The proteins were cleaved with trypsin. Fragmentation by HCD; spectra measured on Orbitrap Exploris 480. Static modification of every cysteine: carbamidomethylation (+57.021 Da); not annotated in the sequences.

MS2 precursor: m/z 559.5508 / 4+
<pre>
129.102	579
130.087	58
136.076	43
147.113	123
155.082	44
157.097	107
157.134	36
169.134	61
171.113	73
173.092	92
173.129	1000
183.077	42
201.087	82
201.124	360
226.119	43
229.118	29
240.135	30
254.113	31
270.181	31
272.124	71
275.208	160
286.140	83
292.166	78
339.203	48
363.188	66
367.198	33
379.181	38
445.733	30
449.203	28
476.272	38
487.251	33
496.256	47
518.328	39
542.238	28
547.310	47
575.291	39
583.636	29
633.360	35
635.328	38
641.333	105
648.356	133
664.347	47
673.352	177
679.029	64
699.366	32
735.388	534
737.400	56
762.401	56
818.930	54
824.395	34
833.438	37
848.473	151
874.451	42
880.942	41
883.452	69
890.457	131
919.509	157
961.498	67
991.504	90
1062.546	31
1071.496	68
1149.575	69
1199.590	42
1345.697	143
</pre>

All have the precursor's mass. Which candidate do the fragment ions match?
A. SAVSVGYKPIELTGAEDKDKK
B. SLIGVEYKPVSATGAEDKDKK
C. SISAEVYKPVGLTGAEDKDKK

B, which is SLIGVEYKPVSATGAEDKDKK. Matched b and y fragment ions: 11 for A, 22 for B and 13 for C.

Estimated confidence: 99%
Peak annotations: 147.113 -> y1+ | 275.208 -> y2+ | 518.328 -> y4+ | 633.360 -> y5+ | 833.438 -> y7+ | 890.457 -> y8+ | 445.733 -> y8++ | 991.504 -> y9+ | 496.256 -> y9++ | 1062.546 -> y10+ | 1149.575 -> y11+ | 575.291 -> y11++ | 1345.697 -> y13+ | 673.352 -> y13++ | 818.930 -> y15++ | 883.452 -> y16++ | 961.498 -> y18++ | 641.333 -> y18+++ | 679.029 -> y19+++ | 201.124 -> b2+ | 762.401 -> b7+ | 737.400 -> b15++ | 129.102 -> y1-H2O+ | 130.087 -> y1-NH3+ | 487.251 -> y9-H2O++ | 664.347 -> y13-H2O++ | 874.451 -> y16-H2O++ | 173.129 -> a2+ | 155.082 -> internal-AT-H2O | 157.097 -> internal-GV | 171.113 -> internal-IG | 173.092 -> internal-AT | 183.077 -> internal-AE-H2O | 201.087 -> internal-AE | 229.118 -> internal-VE | 270.181 -> internal-IGV | 286.140 -> internal-GVE | 292.166 -> internal-YK | 449.203 -> internal-GVEY | 136.076 -> imm Y